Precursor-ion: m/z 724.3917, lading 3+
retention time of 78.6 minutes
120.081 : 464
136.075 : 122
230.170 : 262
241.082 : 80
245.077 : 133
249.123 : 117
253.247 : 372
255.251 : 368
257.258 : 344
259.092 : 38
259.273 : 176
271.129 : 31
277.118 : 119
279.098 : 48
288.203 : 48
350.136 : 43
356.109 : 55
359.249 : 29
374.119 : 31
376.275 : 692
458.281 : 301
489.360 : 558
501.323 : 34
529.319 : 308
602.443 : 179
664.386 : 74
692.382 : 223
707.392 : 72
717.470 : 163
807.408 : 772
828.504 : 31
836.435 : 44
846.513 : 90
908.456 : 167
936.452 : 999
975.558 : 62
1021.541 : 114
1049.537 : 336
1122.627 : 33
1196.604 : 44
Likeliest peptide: [TMT6plex]-K[Succinyl]AYDELFEEDLLK[TMT6plex] (prob. 90%)
Mods: a TMT 6/10/11-plex tag on the N-terminus, succinylation on K1 and a TMT 6/10/11-plex tag on K13; Molecular formula: C94[13C]8H157N17[15N]2O32; Calculated mass: 2170.1451 Da; Error: +3.8 ppm; Matched intensity: 82%; Backbone bonds with an ion: 12 of 12; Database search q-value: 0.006; From protein: Annexin (KIW84_056064, A0A9D4WX61); Location: 50-62; Precursor neutral mass: 2170.153 Da
Marked peaks:
936.452: b5
807.408: b4
376.275: y1
489.360: y2
120.081: immonium F
1049.537: b6
529.319: b2
458.281: b1
230.170: whole tag
692.382: b3
602.443: y3
908.456: a5
717.470: y4
245.077: int(DE)
136.075: immonium Y
277.118: int(FE)
249.123: int(FE-CO)
1021.541: a6
846.513: y5
241.082: int(EE-H2O)
664.386: a3
975.558: y6
356.109: int(EED-H2O)
279.098: int(YD)
1196.604: b7
350.136: int(AYD)
259.092: int(EE)
501.323: a2
1122.627: y7
828.504: y5-H2O
374.119: int(EED)
359.249: y1-NH3

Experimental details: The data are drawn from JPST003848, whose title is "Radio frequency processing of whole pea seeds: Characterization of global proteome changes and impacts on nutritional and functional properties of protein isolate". The sample was obtained from Lathyrus oleraceus subsp. oleraceus. Sample conditions: material: seed protein isolate. The digestion used trypsin. Mass spectrometer used: Q Exactive.